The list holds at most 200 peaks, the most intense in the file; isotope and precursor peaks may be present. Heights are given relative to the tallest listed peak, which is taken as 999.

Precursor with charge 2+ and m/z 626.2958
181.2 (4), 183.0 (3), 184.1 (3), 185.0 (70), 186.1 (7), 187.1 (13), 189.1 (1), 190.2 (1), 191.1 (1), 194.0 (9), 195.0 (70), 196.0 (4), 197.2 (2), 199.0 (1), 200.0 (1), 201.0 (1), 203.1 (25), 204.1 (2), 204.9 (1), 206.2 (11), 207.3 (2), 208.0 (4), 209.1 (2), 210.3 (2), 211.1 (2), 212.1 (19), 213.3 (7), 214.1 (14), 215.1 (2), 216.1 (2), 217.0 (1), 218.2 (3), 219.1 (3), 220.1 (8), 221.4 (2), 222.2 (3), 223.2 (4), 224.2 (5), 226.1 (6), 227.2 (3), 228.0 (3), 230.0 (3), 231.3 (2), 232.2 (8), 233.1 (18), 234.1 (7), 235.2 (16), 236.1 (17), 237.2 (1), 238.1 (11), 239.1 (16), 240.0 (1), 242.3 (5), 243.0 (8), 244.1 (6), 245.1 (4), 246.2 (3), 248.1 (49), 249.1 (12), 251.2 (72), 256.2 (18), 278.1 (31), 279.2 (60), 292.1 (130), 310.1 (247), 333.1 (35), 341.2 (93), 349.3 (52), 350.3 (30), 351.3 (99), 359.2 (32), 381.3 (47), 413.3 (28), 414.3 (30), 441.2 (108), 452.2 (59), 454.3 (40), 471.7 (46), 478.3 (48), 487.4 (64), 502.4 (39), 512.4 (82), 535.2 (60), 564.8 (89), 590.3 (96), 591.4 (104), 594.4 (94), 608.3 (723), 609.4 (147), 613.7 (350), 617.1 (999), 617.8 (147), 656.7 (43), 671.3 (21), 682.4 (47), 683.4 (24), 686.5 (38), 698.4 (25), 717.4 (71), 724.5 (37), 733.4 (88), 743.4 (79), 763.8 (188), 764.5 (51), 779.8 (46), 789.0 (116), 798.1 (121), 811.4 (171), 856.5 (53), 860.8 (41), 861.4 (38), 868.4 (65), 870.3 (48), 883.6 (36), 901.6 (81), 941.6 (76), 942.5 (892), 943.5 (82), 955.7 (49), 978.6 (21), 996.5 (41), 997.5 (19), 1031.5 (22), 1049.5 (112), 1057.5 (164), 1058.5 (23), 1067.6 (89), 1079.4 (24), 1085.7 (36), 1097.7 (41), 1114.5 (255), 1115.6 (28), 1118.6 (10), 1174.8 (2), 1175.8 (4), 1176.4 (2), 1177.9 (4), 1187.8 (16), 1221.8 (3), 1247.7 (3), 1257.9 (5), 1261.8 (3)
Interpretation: HGDPQFEGQTK[Label:13C(6)15N(2)]
P(correct): 99%
Modified residues: a heavy SILAC label on K11 | Formula: C47[13C]6H78N14[15N]2O19 | Precursor error: -0.1 ppm | Measured neutral mass: 1250.577 Da | Residues the ladder does not order: P4-Q5, T10-K11
Assigned peaks: 617.1 prec-H2O 2+; 942.5 y8; 1114.5 y10; 310.1 b3; 811.4 b7; 1057.5 y9; 292.1 b3-H2O; 441.2 y4; 943.5 y8 isotope; 717.4 y6; 195.0 b2; 868.4 b8; 535.2 b5; 682.4 b6; 996.5 b9; 359.2 y6 2+; 1115.6 y10 isotope; 683.4 b6 isotope; 1058.5 y9 isotope; 978.6 b9-H2O; 997.5 b9 isotope

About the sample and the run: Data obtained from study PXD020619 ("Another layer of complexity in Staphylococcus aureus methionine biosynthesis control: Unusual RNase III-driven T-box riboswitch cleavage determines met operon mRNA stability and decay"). Derived from Staphylococcus aureus subsp. aureus str. Newman. Sample details: strain: Newman; material: cells; medium: chemically defined medium without methionine; treatment: methionine addition after methionine deprivation; dose: 10 mM methionine. The protease used was trypsin. MS2 resolution: low (0.5 m/z tolerance).